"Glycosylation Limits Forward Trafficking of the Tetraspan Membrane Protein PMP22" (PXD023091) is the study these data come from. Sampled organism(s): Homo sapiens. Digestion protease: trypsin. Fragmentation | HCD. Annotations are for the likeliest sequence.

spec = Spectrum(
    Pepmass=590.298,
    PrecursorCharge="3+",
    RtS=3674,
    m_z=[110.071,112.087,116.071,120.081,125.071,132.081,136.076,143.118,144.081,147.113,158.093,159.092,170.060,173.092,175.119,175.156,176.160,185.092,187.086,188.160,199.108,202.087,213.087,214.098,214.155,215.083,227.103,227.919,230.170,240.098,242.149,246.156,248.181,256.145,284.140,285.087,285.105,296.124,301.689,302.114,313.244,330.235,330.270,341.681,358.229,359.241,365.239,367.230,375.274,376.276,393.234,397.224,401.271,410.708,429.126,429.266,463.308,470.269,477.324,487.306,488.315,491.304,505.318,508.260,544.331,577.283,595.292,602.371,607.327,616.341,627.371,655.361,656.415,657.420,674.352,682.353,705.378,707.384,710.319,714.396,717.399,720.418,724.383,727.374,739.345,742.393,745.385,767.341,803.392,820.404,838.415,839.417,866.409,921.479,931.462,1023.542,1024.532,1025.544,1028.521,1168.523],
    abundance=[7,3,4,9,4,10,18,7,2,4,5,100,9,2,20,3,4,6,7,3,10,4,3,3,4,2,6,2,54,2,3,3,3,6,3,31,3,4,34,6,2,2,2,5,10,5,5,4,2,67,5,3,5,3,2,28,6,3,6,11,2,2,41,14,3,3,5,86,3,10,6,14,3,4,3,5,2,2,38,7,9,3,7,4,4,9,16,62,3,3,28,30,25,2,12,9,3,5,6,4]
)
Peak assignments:
* 136.076 = immonium Y
* 159.092 = immonium W
* 185.092 = DP-CO internal
* 199.108 = PE-CO internal
* 213.087 = DP internal
* 227.103 = PE internal
* 230.170 = tag ion
* 301.689 = y3 2+
* 302.114 = WD internal
* 365.239 = a1
* 376.276 = y1
* 393.234 = b1
* 487.306 = y2-H2O
* 505.318 = y2
* 508.260 = b2
* 577.283 = b3-H2O
* 595.292 = b3
* 602.371 = y3
* 710.319 = b4
* 717.399 = y4
* 739.345 = a5
* 767.341 = b5
* 838.415 = a6
* 839.417 = a6 13C
* 866.409 = b6
Candidates, best first: {"[TMT6plex]-YDSDGVWDPEK[TMT6plex]": 0.99}
Cleavages seen: 10 of 10; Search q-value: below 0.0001; From protein: Eukaryotic translation initiation factor 4E transporter (EIF4ENIF1, Q9NRA8); Taxon: Homo sapiens; Observed mass: 1767.872 Da